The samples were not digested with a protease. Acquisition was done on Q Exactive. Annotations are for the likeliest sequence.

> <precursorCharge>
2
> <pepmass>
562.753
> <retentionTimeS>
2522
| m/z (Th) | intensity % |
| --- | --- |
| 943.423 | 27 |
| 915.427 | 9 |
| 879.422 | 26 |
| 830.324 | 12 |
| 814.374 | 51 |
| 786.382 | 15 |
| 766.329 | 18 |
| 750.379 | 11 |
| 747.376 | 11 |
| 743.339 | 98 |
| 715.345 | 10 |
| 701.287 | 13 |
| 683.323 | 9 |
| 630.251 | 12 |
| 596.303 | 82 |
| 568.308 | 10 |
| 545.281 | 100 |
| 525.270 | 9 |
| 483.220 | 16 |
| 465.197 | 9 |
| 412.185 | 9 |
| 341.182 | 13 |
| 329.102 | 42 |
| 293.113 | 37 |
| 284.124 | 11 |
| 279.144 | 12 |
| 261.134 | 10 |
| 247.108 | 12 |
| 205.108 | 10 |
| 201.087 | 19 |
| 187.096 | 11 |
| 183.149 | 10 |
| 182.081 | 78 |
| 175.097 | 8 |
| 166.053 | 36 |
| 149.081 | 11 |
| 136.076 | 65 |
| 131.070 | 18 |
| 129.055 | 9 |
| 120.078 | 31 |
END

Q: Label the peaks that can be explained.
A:
182.081  y1
525.270  b6
596.303  b7
743.339  b8
814.374  b9
943.423  b10
293.113  y2-H2O
465.197  y4-CH4SO
750.379  b9-CH4SO
879.422  b10-CH4SO
183.149  a2
568.308  a7
715.345  a8
786.382  a9
915.427  a10
201.087  int AE
284.124  int PGE
412.185  int PGEGA
483.220  int PGEGAA
136.076  Imm-Y

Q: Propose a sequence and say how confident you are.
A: LPGEGAAM[+15.9949]AEY (0.98)

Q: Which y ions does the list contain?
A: y1.

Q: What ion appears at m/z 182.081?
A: Peak at m/z 182.081, assigned y1: the last residue (Y), charge 1+.

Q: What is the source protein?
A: NKAP-like protein (NKAPL, Q5M9Q1), residues 301 to 311; the same sequence is also encoded elsewhere (other genes: 1).